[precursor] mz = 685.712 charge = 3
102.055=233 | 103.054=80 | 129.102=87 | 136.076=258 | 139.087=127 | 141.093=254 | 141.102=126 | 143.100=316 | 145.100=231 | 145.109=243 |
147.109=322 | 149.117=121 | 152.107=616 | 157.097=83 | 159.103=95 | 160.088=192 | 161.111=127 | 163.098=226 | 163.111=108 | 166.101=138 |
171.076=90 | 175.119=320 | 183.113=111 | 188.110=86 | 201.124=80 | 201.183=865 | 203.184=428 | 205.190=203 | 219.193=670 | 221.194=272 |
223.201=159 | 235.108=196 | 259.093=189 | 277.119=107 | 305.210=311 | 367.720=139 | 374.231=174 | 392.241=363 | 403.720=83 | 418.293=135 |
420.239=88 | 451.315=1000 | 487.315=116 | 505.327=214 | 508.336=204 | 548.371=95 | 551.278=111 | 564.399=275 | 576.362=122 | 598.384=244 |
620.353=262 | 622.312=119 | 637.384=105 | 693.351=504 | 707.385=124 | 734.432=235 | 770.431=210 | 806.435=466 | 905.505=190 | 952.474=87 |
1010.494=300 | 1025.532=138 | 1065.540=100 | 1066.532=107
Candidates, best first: {"[+304.2054]-MDAAIVVTESPEGK[+304.2054]": "very strong"}
Mods: an iTRAQ 8-plex tag on the N-terminus and an iTRAQ 8-plex tag on K14
Theoretical neutral mass: 2054.1179 Da
Matched intensity: 27%
Bond coverage: 9 of 13
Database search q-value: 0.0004
Source protein: ornithine cyclodeaminase (MAE_40150, B0JQW8)
Measured neutral mass: 2054.114 Da
Order not fixed by the main ion series: M1-D2, V7-S10
Fragment assignments: 451.32 = y1, 693.35 = b4, 806.44 = b5, 305.21 = tag ion, 620.35 = y3-NH3, 734.43 = y4, 102.06 = Imm-E, 508.34 = y2, 905.51 = b6, 367.72 = y4 2+, 622.31 = b3, 551.28 = b2, 637.38 = y3

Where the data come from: Organism(s): Microcystis aeruginosa. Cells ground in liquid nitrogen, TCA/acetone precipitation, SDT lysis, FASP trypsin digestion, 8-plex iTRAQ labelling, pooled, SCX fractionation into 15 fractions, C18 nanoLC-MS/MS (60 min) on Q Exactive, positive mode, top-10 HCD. Sample details: strain: FACHB-905; material: cells; medium: BG-11 with varied phosphorus; time: 7 days; mixed conditions: phosphorus 5.4 mg/L (2 replicates), 0.054 mg/L (3 replicates), 0 mg/L (3 replicates); fraction: SCX fraction 5. Protein digestion was performed with trypsin. Instrument: Q Exactive HF, HCD.